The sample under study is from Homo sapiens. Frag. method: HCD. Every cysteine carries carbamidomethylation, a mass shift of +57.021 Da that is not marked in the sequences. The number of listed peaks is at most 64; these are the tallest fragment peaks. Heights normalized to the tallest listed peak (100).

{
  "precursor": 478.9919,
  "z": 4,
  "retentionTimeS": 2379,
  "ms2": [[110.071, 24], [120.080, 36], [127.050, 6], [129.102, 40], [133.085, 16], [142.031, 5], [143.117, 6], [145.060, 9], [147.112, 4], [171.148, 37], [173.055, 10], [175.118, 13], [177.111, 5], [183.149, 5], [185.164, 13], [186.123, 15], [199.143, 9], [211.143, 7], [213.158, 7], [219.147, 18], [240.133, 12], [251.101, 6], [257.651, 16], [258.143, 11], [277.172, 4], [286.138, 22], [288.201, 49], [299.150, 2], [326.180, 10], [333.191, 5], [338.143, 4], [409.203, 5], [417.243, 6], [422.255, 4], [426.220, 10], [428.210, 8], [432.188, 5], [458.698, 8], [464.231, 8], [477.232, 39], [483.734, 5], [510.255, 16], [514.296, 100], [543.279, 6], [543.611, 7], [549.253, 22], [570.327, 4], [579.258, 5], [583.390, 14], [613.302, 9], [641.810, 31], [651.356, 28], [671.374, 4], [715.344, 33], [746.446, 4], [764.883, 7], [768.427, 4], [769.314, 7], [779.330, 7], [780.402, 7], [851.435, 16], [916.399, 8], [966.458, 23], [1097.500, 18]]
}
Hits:
1. (carb)-QLSLTTKMDAEHPELR via the M+1 peak	medium
2. (carb)-Q(deam)LSLTTKMDAEHPELR	very low
Organism: Homo sapiens
Matched peaks for the first candidate:
m/z 110.071: imm H
m/z 175.118: y1
m/z 257.651: y4^2
m/z 288.201: y2
m/z 326.180: y5^2
m/z 338.143: AEH internal
m/z 409.203: y10^3
m/z 417.243: y3
m/z 426.220: y7^2
m/z 483.734: y8^2
m/z 514.296: y4
m/z 543.279: y14^3
m/z 543.611: y14^3 iso1
m/z 549.253: y9^2
m/z 613.302: y10^2
m/z 651.356: y5
m/z 780.402: y6
m/z 851.435: y7
m/z 966.458: y8
m/z 1097.500: y9